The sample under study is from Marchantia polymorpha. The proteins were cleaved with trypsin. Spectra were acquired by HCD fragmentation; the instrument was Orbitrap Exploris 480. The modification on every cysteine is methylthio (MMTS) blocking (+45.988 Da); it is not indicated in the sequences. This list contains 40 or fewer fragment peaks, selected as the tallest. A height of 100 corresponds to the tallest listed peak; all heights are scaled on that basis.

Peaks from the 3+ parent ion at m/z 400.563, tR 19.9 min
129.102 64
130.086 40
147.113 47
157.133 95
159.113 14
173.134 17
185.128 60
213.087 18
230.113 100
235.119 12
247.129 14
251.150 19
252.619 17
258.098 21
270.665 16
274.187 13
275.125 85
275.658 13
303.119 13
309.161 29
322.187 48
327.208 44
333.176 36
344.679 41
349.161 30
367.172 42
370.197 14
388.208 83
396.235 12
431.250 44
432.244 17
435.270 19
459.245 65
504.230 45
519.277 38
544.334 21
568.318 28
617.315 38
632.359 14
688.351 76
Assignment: RKPGELSVGEK (99%)
PTMs: none
Elemental formula: C51H90N16O17
Intensity explained: 20%
Taxon: Marchantia polymorpha
Precursor neutral mass: 1198.667 Da
Order taken from the database: R1-E5, G9-E10
Peak labels: {"y1-H2O": 129.10, "y1-NH3": 130.09, "y1": 147.11, "b5-H2O 2+": 275.66, "y3": 333.18, "y4": 432.24, "y5": 519.28, "b5": 568.32, "y6": 632.36}